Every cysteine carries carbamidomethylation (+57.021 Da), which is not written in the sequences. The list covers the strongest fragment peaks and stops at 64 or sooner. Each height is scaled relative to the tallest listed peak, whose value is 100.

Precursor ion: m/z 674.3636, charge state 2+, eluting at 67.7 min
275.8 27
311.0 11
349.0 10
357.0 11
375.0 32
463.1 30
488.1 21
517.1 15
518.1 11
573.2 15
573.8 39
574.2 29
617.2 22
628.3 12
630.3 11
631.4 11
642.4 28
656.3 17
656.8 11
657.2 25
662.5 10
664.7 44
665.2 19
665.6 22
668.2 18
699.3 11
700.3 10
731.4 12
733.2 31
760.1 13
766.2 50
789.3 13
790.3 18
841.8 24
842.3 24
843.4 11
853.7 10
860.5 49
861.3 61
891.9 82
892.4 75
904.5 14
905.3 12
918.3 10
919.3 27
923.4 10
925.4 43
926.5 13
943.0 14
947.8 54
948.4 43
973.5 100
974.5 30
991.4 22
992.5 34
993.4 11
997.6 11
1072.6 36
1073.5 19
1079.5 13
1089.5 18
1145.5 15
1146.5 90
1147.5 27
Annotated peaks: 973.5 y9, 860.5 y8, 1072.6 y10, 375.0 b3, 974.5 y9 isotope, 617.2 b5, 488.1 b4, 1073.5 y10 isotope, 665.2 prec-H2O++, 517.1 y5, 731.4 y7, 630.3 y6, 357.0 b3-H2O
What it could be:
- M(+15.99)QVIETLAEGLK	very high, 99%
Modifications: oxidation on M1
Formula: C58H102N14O20S
Mass error: +0.8 ppm
Cleavages seen: 6 of 11
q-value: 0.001
Residues the ladder does not order: M1-Q2, A8-K12

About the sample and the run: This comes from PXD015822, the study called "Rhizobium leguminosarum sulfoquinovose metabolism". The sample was obtained from Rhizobium cf. leguminosarum. Experimental condition: material: whole cell lysate; treatment: sulfoquinovose. Proteins were cut into peptides with trypsin. Run on LTQ Orbitrap Elite, fragmented with CID. Fragments were measured at unit resolution, so match them within 0.5 m/z.